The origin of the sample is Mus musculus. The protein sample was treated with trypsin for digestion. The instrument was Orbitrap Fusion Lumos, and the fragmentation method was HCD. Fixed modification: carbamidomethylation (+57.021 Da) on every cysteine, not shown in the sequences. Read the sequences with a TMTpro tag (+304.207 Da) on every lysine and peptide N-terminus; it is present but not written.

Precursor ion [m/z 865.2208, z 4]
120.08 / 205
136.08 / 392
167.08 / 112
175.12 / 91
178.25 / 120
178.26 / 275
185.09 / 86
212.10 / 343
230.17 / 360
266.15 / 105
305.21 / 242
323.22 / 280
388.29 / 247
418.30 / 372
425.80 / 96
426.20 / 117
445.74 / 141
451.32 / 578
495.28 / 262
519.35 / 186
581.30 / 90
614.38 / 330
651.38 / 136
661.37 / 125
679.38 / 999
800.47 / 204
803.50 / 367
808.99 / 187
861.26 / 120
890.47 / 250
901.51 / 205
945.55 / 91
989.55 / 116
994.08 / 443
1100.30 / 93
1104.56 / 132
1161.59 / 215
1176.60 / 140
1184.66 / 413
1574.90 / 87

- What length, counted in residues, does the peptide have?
  Its length is 22 residues.

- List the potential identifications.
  {"ITCPNVDGYFPSSVKPSVTWYK": "confident, 99%"}

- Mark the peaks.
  {"y1": 451.32, "y2": 614.38, "y3": 800.47, "y4": 901.51, "y7": 1184.66, "y8++": 808.99, "y11++": 945.55, "y12++": 994.08, "b1": 418.30, "b2": 519.35, "b3": 679.38, "b5": 890.47, "b6": 989.55, "b7": 1104.56, "b8": 1161.59, "b3-H2O": 661.37, "a3": 651.38, "int(PS-H2O)": 167.08, "int(PS)": 185.09, "int(PN)": 212.10, "int(PNVD)": 426.20, "int(PSSVK)": 803.50, "immonium F": 120.08, "immonium Y": 136.08, "intact tag": 305.21}